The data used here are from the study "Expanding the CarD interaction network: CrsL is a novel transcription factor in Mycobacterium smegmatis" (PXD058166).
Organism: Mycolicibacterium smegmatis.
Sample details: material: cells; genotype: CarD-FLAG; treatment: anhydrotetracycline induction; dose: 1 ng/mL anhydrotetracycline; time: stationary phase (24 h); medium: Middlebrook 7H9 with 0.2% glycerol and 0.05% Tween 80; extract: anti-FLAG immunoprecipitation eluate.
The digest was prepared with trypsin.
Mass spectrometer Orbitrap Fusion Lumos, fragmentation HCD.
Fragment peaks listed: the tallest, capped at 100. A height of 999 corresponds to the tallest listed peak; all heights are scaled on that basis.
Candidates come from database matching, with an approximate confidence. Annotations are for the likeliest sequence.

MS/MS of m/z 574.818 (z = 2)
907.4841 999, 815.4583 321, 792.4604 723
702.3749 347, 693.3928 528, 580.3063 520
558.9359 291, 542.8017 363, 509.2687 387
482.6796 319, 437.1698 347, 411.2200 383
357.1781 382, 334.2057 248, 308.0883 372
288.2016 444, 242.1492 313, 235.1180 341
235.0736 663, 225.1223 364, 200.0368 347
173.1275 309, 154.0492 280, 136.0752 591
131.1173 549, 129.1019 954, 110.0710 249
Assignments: 907.4841 -> y7 | 792.4604 -> y6 | 136.0752 -> imm Y | 693.3928 -> y5 | 580.3063 -> y4 | 288.2016 -> y2 | 509.2687 -> y8-H2O 2+ | 357.1781 -> b3 | 225.1223 -> b2-NH3 | 242.1492 -> b2
Candidate: LQDVLYEIR
How sure: 0.99
Other contenders: none found
Calculated mass: 1147.6237 Da
Explained intensity: 44%
Bonds covered: 5 of 8
Observed mass: 1147.621 Da